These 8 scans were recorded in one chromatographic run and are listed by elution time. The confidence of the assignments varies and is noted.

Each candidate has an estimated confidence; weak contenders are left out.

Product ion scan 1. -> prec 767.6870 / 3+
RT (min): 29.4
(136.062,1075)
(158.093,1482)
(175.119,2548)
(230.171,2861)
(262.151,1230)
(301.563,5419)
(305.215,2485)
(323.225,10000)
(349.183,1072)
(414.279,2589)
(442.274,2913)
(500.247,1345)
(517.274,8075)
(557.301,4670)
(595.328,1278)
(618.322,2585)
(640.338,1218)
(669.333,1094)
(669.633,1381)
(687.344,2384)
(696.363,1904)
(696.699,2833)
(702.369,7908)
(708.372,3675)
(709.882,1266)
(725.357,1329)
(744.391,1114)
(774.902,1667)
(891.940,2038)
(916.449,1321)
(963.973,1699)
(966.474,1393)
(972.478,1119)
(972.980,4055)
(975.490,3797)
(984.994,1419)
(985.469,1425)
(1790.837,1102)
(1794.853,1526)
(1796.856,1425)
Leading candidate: not identified

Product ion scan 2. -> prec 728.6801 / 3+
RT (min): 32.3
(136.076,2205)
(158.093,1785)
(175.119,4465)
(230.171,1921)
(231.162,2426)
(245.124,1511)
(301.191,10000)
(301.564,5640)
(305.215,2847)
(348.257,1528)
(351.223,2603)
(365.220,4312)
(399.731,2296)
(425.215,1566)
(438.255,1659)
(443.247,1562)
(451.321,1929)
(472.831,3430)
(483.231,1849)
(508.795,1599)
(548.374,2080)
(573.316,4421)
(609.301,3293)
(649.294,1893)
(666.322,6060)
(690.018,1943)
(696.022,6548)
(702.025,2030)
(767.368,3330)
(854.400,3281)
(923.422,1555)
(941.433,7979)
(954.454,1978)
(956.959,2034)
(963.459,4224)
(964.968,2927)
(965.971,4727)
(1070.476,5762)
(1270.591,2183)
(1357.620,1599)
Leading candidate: (+304.21)-RAS(+79.97)QSSLESSTGPSYSR (confident, 99%)
Modifications: a TMTpro tag on the N-terminus and phosphorylation on S3; Intensity explained: 63%
Annotation: b3-H3PO4 2+ 301.191; y9 941.433; p-H3PO4 3+ 696.022; y6 666.322; y10 1070.476; y1 175.119; b8-H3PO4 2+ 573.316; b4-H3PO4 2+ 365.220; y7 767.368; y5 609.301; y8 854.400; whole tag 305.215; b1 2+ 231.162; imm. Y 136.076; y12 1270.591; y6-NH3 649.294; y1-NH3 158.093; b7-H3PO4 2+ 508.795; y13 1357.620; y3 425.215; y9-H2O 923.422; y2-NH3 245.124

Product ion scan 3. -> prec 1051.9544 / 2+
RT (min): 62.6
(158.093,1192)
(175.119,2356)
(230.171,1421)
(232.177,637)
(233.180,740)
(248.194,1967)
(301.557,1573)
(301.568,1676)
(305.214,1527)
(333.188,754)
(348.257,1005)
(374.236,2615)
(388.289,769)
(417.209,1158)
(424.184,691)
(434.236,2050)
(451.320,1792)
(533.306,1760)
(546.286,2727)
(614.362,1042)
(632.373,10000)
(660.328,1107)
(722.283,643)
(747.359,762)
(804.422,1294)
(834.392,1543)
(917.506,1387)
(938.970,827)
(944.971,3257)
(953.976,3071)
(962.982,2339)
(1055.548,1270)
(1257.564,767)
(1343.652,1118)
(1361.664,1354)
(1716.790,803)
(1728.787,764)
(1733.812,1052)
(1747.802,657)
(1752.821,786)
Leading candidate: (+304.21)-S(+79.97)GDNSSSS(+79.97)LGDVVTGTR (possible, 60%); alternatively (+304.21)-S(+79.97)GDNSSS(+79.97)SLGDVVTGTR (possible, 40%)
Too few site-determining ions to place the modification firmly.
Annotation under the best match: y6 632.373; b3-H3PO4 546.286; y1 175.119; y4 434.236; y5 533.306; b6-H3PO4 834.392; whole tag 305.214; y9 917.506; y14-H3PO4 1361.664; y8 804.422; y1-NH3 158.093; y4-NH3 417.209; b4-H3PO4 660.328; y6-H2O 614.362; b5-H3PO4 747.359; y3 333.188

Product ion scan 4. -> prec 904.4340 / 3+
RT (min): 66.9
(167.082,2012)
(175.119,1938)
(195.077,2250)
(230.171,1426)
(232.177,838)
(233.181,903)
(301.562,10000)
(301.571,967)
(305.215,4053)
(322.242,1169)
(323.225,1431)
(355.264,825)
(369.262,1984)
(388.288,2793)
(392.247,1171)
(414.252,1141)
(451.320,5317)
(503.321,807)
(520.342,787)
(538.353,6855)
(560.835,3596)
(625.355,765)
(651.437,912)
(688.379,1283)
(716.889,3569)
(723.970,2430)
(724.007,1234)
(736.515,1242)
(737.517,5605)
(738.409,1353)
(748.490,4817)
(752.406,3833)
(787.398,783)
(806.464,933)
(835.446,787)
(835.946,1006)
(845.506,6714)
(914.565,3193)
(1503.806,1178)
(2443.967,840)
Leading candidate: not identified

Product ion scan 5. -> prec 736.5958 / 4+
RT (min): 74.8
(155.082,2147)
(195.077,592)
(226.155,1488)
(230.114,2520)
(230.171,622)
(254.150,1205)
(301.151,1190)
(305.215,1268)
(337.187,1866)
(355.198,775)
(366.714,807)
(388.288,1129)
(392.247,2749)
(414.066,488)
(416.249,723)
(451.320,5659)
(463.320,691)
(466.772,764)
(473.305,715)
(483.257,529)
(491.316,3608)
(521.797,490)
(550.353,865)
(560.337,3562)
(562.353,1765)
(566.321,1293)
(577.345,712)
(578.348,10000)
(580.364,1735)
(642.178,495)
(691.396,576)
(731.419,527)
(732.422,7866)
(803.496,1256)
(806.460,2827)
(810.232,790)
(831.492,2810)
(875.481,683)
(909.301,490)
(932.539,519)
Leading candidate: no confident match

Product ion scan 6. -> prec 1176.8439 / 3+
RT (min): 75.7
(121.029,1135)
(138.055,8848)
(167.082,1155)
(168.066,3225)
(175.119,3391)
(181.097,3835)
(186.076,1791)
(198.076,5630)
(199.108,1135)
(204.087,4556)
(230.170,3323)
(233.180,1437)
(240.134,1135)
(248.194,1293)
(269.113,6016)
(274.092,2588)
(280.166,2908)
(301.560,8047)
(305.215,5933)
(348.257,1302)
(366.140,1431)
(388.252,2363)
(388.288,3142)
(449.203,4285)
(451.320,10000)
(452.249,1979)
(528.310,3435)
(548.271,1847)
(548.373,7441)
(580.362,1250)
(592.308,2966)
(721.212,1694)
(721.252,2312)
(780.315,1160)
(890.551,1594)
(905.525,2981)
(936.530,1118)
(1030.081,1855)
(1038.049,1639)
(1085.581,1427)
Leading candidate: unknown

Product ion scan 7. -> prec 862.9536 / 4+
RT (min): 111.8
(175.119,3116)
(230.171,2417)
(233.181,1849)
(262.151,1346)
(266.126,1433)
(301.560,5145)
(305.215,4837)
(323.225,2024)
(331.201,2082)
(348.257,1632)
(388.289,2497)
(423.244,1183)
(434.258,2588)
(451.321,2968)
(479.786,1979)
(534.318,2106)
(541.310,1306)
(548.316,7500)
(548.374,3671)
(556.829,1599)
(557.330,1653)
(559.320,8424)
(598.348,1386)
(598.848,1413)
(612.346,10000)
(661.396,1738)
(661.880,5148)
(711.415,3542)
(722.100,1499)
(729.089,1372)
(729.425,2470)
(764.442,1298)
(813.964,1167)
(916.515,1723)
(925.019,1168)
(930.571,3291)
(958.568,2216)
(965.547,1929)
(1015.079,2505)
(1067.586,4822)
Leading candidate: unassigned

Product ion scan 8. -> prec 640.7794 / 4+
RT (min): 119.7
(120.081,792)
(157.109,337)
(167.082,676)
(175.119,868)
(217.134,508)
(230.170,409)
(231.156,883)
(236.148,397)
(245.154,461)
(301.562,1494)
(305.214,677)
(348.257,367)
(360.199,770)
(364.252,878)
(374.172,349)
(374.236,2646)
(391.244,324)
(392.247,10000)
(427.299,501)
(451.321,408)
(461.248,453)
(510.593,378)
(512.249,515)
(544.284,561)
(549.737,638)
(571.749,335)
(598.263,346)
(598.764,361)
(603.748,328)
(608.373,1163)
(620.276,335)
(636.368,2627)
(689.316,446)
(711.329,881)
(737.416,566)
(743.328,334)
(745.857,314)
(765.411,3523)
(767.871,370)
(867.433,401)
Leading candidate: (+304.21)-SPDSSQSSM(+15.99)AQEEEEEEQGR (possible, 45%)
Annotation: b1 392.247; a1 364.252; y1 175.119; y3 360.199; whole tag 305.214; y6 2+ 374.172; y1-H2O 157.109

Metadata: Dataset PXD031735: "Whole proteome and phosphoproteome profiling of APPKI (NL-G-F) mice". This sample is of Mus musculus origin. Conditions of this sample: material: brain. For digestion, trypsin was used. MS/MS on Q Exactive HF, fragmentation by HCD.